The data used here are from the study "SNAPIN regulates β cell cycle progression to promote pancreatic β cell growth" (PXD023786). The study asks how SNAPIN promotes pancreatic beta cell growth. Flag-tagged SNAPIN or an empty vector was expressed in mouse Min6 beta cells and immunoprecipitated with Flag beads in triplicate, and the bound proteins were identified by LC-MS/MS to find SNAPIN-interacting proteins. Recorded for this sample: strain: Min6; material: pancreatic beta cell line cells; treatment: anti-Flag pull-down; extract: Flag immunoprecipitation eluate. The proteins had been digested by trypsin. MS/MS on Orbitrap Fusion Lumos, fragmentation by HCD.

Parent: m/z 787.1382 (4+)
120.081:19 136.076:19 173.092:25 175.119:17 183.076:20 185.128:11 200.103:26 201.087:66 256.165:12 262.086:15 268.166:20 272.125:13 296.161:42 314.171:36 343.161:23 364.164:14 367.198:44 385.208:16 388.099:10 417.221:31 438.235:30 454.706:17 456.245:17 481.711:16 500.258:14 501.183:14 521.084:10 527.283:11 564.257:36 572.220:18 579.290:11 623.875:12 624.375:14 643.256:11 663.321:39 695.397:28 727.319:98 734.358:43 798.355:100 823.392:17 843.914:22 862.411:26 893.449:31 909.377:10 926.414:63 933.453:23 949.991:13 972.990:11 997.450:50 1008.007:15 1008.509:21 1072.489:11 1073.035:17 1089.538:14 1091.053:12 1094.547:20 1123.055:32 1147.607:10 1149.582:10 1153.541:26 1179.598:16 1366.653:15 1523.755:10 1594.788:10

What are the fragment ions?
y6 at 798.355 | y5 at 727.319 | b2 at 201.087 | y7 at 926.414 | y8 at 997.450 | b4-H2O at 367.198 | y6-CH4SO at 734.358 | b3-H2O at 296.161 | y5-CH4SO at 663.321 | y4 at 564.257 | b3 at 314.171 | y20++ at 1123.055 | y3 at 417.221 | b5-H2O at 438.235 | y10 at 1153.541 | internal AQ at 200.103 | y7-CH4SO at 862.411 | a2 at 173.092 | y8-CH4SO at 933.453 | y18++ iso1 at 1008.509 | b2-H2O at 183.076 | imm Y at 136.076 | b5 at 456.245 | y1 at 175.119 | y21++ at 1179.598 | b4 at 385.208 | y18++ at 1008.007 | y12 at 1366.653 | internal TC[+57.0215] at 262.086 | y5++ at 364.164 | y4-CH4SO at 500.258 | y10-CH4SO at 1089.538 | y20-CH4SO++ at 1091.053 | internal AIA at 256.165 | b6 at 527.283 | internal AI at 185.128

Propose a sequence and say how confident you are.
- EAIAAATC[+57.0215]LTEALVDHLNVGVAQAYM[+15.9949]NQR 99%